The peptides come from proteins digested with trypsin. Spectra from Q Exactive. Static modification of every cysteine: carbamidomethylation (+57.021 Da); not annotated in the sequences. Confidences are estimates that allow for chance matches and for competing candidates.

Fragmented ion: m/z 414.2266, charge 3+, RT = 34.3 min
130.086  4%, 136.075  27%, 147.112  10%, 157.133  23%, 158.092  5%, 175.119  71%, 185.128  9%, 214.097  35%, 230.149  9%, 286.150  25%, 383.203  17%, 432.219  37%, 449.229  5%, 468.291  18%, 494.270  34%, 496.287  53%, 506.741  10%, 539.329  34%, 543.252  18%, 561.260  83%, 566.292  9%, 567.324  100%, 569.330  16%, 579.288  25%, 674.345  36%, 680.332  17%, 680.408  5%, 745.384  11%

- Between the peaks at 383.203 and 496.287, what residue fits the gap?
  Measured gap 113.084 versus residue mass 113.084: a match to leucine or isoleucine (L/I).

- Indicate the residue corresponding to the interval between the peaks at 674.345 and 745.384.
  For a gap of 71.039, the match is alanine (A), with residue mass 71.037.

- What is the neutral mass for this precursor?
  1239.658 Da, the result of (m/z minus 1.00728) times 3.

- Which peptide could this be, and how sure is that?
  1) REPLALEQER: 0.99

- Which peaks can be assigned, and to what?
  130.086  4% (none), 136.075  27% (none), 147.112  10% (none), 157.133  23% (internal LA-28), 158.092  5% (y1-17), 175.119  71% (y1), 185.128  9% (internal LA), 214.097  35% (none), 230.149  9% (none), 286.150  25% (b2), 383.203  17% (b3), 432.219  37% (y3), 449.229  5% (none), 468.291  18% (a4), 494.270  34% (none), 496.287  53% (b4), 506.741  10% (none), 539.329  34% (a5), 543.252  18% (y4-18), 561.260  83% (y4), 566.292  9% (none), 567.324  100% (b5), 569.330  16% (none), 579.288  25% (none), 674.345  36% (y5), 680.332  17% (none), 680.408  5% (b6), 745.384  11% (y6)

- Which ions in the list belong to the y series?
  y1, y3, y4, y5 and y6.

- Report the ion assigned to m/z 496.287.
  The peak at m/z 496.287 is assigned to b4, which represents the first 4 residues (REPL), charge 1+.

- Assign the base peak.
  m/z 567.324: b5, the first 5 residues (REPLA), charge 1+.

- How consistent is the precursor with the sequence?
  The deviation from the calculated m/z of 414.2263 is +0.7 ppm.